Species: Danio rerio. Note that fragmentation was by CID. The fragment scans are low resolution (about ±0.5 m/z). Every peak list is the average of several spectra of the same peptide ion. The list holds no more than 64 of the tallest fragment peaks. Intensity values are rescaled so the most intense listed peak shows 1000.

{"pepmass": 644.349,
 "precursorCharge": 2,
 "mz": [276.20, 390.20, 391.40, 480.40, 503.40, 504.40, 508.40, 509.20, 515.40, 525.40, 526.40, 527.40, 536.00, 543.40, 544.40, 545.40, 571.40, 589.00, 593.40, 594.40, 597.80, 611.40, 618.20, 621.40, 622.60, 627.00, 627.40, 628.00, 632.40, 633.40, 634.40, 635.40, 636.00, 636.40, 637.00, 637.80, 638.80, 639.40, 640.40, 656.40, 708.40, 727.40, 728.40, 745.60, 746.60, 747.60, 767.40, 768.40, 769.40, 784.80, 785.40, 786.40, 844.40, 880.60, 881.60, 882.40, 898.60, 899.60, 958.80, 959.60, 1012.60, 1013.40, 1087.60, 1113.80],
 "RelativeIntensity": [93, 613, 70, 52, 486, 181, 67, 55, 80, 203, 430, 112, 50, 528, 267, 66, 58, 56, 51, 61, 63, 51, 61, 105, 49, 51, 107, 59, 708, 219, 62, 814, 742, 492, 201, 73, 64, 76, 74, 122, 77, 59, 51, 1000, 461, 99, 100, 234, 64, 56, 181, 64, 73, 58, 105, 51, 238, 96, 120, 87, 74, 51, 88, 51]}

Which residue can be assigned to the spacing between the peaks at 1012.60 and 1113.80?
The difference is 101.20, which corresponds to threonine (T), residue mass 101.05.

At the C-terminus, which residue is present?
R = arginine.

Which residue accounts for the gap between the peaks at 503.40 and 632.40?
They sit 129.00 apart, and that matches glutamate (E) (residue mass 129.04).

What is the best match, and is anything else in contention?
SLENVLEINTR (confidence 0.99)

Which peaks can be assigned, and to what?
276.20 is y2; 390.20 is y3; 391.40 is y3 M+1; 503.40 is y4; 504.40 is y4 M+1; 515.40 is a5; 525.40 is b5-18; 543.40 is b5; 632.40 is y5; 633.40 is y5 M+1; 635.40 is parent-18^2; 639.40 is b6-17; 656.40 is b6; 727.40 is y6-18; 745.60 is y6; 746.60 is y6 M+1; 767.40 is b7-18; 768.40 is b7-17; 769.40 is b7-17 M+1; 785.40 is b7; 786.40 is b7 M+1; 880.60 is b8-18; 881.60 is b8-17; 882.40 is b8-17 M+1; 898.60 is b8; 899.60 is b8 M+1; 958.80 is y8; 1012.60 is b9; 1013.40 is b9 M+1; 1087.60 is y9; 1113.80 is b10

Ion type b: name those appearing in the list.
b5, b6, b7, b8, b9 and b10.

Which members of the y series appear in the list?
y2, y3, y4, y5, y6, y8 and y9.

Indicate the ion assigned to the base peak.
At m/z 745.60: y6, corresponding to the last 6 residues (LEINTR), charge 1+.